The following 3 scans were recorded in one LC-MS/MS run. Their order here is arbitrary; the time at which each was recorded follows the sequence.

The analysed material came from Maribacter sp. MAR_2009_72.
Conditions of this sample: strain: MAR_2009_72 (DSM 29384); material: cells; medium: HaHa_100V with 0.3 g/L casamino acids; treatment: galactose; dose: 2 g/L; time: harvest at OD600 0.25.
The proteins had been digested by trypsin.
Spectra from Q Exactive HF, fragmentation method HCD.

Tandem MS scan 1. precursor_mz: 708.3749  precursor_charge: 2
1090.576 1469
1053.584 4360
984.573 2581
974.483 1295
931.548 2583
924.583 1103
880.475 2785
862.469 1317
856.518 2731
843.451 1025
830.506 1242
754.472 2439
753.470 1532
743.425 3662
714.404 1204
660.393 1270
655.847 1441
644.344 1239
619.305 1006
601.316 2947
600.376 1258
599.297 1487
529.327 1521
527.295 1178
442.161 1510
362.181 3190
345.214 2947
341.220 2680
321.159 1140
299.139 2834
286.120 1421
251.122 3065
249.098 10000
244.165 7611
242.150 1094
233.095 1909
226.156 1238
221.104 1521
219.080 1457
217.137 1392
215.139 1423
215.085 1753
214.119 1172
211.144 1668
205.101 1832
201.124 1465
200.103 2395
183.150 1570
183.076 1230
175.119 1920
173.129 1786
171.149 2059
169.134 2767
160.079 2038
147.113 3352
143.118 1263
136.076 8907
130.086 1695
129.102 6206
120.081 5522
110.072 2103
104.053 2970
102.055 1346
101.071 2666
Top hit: MTAQQLE(+14.02)AAITPK
Match probability: 90%
Other possibilities: none in contention
Fragment assignments: y2 244.165, y1-H2O 129.102, y7 743.425, y1 147.113, M immonium 104.053, y3 345.214, y8 856.518, Q immonium 101.071, y9 984.573, b2 233.095, a2 205.101, b2-H2O 215.085, y1-NH3 130.086, b3-H2O 286.120, y6 600.376, y2-H2O 226.156
Recorded at 61.9 min

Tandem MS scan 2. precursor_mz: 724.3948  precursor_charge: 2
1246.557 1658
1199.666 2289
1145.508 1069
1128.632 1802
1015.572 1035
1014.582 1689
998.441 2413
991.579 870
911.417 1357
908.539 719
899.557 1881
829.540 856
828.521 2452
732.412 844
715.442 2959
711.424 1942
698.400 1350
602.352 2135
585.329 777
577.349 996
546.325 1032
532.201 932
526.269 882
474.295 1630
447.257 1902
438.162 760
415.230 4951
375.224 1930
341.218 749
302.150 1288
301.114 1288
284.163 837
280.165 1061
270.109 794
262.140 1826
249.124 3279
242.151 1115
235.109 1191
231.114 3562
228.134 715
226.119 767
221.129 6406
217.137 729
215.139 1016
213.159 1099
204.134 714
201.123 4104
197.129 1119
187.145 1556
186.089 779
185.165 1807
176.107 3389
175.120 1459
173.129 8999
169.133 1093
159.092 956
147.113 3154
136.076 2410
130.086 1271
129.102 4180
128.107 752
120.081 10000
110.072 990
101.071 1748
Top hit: FTANN(+0.98)ALIQVIDK
Match probability: 98%
Other possibilities: none in contention
Fragment assignments: F immonium 120.081, a2 221.129, y1-H2O 129.102, b2-H2O 231.114, b2 249.124, y1 147.113, y6 715.442, y7 828.521, y11 1199.666, y5 602.352, y3 375.224, y8 899.557, y2 262.140, internal VI-CO 185.165, y10 1128.632, Q immonium 101.071, y9 1014.582, y4 474.295, internal ANN(+0.98) 301.114, b3-H2O 302.150, y1-NH3 130.086, internal IQ 242.151, internal VI 213.159, b5-NH3 532.201, internal AN 186.089, y5-NH3 585.329, internal IQV 341.218, internal QV 228.134
Recorded at 63.6 min

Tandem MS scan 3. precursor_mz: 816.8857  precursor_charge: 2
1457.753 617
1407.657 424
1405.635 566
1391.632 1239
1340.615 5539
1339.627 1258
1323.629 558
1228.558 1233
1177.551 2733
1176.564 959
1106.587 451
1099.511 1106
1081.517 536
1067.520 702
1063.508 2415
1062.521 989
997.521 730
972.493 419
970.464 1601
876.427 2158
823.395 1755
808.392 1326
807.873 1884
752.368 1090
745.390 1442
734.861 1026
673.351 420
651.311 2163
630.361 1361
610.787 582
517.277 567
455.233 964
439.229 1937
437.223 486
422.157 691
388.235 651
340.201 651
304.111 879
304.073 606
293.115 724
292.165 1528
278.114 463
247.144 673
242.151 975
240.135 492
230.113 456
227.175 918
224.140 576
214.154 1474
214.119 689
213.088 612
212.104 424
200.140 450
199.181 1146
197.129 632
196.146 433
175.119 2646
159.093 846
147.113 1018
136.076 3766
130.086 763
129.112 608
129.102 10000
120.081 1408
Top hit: QLYEEFATPN(+0.98)TYR
Match probability: 98%
Other possibilities: none in contention
Fragment assignments: Y immonium 136.076, y1 175.119, y5 651.311, y3 439.229, prec-H2O(2+) 807.873, y7 823.395, y8 970.464, a2 214.154, F immonium 120.081, y11 1391.632, y10 1228.558, y9 1099.511, y6 752.368, b2 242.151, internal YEE 422.157, R immonium 129.112, b2-H2O 224.140
Recorded at 53.2 min